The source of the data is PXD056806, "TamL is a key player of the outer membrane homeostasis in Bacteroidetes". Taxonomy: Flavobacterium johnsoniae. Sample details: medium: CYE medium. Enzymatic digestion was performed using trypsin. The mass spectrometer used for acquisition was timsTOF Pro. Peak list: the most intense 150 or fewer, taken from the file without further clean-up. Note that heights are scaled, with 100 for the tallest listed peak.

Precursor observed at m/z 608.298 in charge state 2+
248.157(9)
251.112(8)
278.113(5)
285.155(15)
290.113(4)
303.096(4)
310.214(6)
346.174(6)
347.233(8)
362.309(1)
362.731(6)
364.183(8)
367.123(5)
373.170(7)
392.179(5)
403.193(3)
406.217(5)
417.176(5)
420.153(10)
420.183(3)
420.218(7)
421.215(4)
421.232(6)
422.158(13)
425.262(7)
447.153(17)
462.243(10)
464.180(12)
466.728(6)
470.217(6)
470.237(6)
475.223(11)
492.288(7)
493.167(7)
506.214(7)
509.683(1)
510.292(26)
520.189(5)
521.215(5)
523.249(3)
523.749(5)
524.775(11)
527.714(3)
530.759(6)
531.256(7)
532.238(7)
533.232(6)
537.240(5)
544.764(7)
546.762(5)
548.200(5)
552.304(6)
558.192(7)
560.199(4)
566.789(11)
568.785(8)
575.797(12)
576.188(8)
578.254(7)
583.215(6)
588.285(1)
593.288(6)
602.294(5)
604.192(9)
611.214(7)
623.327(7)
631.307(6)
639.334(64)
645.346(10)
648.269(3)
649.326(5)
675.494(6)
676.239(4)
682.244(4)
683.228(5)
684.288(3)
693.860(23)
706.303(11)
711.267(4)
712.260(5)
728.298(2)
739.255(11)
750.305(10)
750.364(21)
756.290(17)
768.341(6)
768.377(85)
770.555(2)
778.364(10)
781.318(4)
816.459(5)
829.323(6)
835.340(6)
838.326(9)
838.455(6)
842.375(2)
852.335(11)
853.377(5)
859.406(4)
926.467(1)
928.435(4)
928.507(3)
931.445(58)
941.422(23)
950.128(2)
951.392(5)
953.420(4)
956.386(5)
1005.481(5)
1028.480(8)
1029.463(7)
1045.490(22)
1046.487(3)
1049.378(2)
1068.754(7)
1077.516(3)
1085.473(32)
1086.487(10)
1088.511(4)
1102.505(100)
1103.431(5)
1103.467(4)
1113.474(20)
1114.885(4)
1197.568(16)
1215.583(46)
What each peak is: internal-NY 278.113, b3 285.155, y3 347.233, internal-EYV 392.179, internal-YEE 422.158, internal-GNYE 464.180, y4 510.292, y8++ 523.249, y5 639.334, b6 706.303, y6-H2O 750.364, y6 768.377, b7-NH3 852.335, y7 931.445, y8 1045.490, y8 isotope 1046.487, y9-NH3 1085.473, y9 1102.505, precursor 1215.583
Candidate peptides:
- LGNYEEYVTK [secure]
Backbone bonds with an ion: 7 of 9 | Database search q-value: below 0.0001 | Observed mass: 1214.581 Da | Residues the ladder does not order: V8-K10